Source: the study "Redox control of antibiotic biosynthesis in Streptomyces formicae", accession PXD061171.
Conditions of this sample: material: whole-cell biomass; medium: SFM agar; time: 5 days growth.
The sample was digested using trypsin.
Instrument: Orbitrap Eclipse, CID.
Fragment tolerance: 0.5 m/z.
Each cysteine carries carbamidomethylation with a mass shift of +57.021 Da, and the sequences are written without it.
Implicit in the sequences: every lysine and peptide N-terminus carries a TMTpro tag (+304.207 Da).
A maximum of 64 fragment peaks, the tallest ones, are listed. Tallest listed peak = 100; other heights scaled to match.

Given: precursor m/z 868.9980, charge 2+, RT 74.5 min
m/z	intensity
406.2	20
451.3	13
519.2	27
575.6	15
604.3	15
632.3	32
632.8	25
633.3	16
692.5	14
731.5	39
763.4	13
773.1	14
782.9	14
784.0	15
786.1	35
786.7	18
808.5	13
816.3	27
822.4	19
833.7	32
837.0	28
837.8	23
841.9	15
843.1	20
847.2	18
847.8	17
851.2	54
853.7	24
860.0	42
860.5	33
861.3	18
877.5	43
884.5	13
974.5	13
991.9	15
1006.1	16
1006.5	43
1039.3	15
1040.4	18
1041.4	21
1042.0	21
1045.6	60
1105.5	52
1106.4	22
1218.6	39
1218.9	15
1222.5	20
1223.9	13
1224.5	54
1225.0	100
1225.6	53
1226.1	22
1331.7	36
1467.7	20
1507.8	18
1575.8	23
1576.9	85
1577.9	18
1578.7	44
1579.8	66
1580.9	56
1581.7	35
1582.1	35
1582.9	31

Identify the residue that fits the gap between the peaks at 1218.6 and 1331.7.
It works out to 113.1, which fits leucine or isoleucine (L/I) (residue mass 113.1).

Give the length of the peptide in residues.
The peptide has 13 residues.

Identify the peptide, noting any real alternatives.
1. TILVENAPSGYLR, 0.99

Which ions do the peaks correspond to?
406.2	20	b1
451.3	13	y3
519.2	27	b2
575.6	15	none
604.3	15	a3
632.3	32	b3
632.8	25	none
633.3	16	none
692.5	14	y6
731.5	39	b4
763.4	13	y7
773.1	14	none
782.9	14	none
784.0	15	none
786.1	35	none
786.7	18	none
808.5	13	none
816.3	27	none
822.4	19	none
833.7	32	none
837.0	28	none
837.8	23	none
841.9	15	none
843.1	20	none
847.2	18	none
847.8	17	none
851.2	54	none
853.7	24	none
860.0	42	p-H2O^2
860.5	33	none
861.3	18	none
877.5	43	y8
884.5	13	none
974.5	13	b6
991.9	15	none
1006.1	16	none
1006.5	43	y9
1039.3	15	none
1040.4	18	none
1041.4	21	none
1042.0	21	none
1045.6	60	b7
1105.5	52	y10
1106.4	22	y10 13C
1218.6	39	y11
1218.9	15	none
1222.5	20	none
1223.9	13	none
1224.5	54	none
1225.0	100	none
1225.6	53	none
1226.1	22	none
1331.7	36	y12
1467.7	20	none
1507.8	18	none
1575.8	23	none
1576.9	85	none
1577.9	18	none
1578.7	44	none
1579.8	66	none
1580.9	56	none
1581.7	35	none
1582.1	35	none
1582.9	31	none

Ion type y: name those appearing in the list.
y3, y6, y7, y8, y9, y10, y11 and y12.

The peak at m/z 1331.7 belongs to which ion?
The ion y12 accounts for m/z 1331.7: the last 12 residues (ILVENAPSGYLR), charge 1+.

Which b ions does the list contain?
b1, b2, b3, b4, b6 and b7.

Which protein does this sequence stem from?
Circadian input-output histidine kinase CikA (KY5_5876, A0A291QHD3), residues 1209 to 1221.